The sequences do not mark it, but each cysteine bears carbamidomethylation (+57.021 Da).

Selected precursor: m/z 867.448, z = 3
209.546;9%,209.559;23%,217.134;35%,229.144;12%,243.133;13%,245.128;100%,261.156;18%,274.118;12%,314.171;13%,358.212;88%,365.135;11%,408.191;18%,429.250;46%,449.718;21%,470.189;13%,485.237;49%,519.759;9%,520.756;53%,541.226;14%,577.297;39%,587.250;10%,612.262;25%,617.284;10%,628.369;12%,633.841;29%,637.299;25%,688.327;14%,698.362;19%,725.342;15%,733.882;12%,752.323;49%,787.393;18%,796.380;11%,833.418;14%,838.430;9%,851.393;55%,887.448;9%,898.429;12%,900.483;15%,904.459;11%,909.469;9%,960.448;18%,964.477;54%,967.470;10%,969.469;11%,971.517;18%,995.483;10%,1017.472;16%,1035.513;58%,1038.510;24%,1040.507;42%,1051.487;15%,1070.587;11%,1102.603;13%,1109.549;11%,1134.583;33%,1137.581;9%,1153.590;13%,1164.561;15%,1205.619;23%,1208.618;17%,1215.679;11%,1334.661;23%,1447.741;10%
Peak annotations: 261.16: y2, 408.19: y3, 637.30: y5, 752.32: y6, 851.39: y7, 964.48: y8, 1035.51: y9, 1134.58: y10, 1205.62: y11, 1334.66: y12, 1447.74: y13, 245.13: b2, 358.21: b3, 429.25: b4, 898.43: b8, 969.47: b9, 1040.51: b10, 1153.59: b11, 688.33: y6-CH4SO, 787.39: y7-CH4SO, 900.48: y8-CH4SO, 971.52: y9-CH4SO, 1070.59: y10-CH4SO, 217.13: a2, 243.13: int(LE), 314.17: int(LEA), 470.19: int(PENE), 541.23: int(PENEA), 612.26: int(PENEAA)
Best match: [+26.0157]-FAIAPENEAALLEAVALVDTQM[+15.9949]NK [moderate]

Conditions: Species of origin: Cupriavidus necator H16. Experimental condition: strain: H16 (DSM 428); genome: GCA_000009285.2; material: whole cells; setting: chemostat steady state; medium: minimal medium, ammonium limitation (fructose carbon source); dilution rate: 0.25 per hour. Proteins were proteolysed with trypsin. Instrument = Q Exactive HF; fragmentation = HCD.